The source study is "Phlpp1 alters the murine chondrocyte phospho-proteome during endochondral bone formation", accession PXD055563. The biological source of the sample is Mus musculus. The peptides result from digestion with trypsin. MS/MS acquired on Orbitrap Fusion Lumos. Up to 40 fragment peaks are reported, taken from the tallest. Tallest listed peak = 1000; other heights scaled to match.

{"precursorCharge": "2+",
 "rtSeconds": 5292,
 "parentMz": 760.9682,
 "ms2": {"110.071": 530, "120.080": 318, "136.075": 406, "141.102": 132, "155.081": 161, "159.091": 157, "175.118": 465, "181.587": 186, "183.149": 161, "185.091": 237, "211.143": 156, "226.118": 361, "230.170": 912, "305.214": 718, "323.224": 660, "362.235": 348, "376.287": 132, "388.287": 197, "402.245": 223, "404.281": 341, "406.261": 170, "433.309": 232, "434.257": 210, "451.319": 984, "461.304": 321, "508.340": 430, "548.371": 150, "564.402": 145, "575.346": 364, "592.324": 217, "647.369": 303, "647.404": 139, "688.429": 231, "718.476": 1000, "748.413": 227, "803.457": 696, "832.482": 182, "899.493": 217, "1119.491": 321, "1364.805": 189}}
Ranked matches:
  [TMTpro]-GVNLDPLGK[TMTpro], very strong
Modifications: a TMTpro tag on the N-terminus and a TMTpro tag on K9; Molecular formula: C56[13C]14H119N13[15N]4O19; Calculated monoisotopic mass: 1519.9219 Da; Error: -0.1 ppm; Explained intensity: 39%; Backbone bonds with an ion: 7 of 8; Protein match: 28S rRNA (cytosine-C(5))-methyltransferase (Nop2, Q922K7); Position in protein: 317-325; Observed mass: 1519.922 Da
Matched peaks: 305.214: whole tag, 362.235: b1, 433.309: a2, 451.319: y1, 461.304: b2, 508.340: y2, 575.346: b3, 688.429: b4, 718.476: y4, 803.457: b5